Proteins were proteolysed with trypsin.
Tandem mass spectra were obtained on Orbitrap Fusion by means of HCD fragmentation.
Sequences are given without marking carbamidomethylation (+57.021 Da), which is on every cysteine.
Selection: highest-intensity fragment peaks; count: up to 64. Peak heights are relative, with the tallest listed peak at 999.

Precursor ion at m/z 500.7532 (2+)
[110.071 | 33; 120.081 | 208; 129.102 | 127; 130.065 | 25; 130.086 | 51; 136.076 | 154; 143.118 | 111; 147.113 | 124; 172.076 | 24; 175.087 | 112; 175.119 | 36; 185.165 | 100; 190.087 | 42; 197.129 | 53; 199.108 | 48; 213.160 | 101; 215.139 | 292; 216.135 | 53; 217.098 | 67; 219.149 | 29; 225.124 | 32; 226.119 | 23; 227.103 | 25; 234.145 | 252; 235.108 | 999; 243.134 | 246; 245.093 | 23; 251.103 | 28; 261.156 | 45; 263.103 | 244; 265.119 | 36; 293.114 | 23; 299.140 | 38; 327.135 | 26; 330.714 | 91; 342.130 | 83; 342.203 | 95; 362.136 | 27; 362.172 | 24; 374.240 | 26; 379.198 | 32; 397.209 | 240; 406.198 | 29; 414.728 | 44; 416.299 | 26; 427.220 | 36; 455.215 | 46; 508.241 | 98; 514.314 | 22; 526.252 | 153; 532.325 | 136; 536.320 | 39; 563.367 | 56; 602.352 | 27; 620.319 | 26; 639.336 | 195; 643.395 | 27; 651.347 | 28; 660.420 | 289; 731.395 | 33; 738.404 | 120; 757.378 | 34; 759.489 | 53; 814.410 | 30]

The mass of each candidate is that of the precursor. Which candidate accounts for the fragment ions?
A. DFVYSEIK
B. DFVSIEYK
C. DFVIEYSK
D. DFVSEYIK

The answer is C. b and y ions matched in the spectrum: 5 for A, 5 for B, 8 for C and 5 for D.

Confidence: near certain, 99%
Peaks accounted for:
235.108: a2
215.139: internal-IE-CO
234.145: y2
243.134: internal-IE
263.103: b2
397.209: y3
120.081: immonium F
639.336: y5
136.076: immonium Y
526.252: y4
129.102: y1-H2O
147.113: y1
738.404: y6
213.160: internal-VI
185.165: internal-VI-CO
508.241: y4-H2O
342.203: internal-VIE
216.135: y2-H2O
130.086: y1-NH3
265.119: internal-EY-CO
225.124: internal-IE-H2O
379.198: y3-H2O
406.198: internal-IEY
251.103: internal-YS
362.172: b3
293.114: internal-EY
245.093: b2-H2O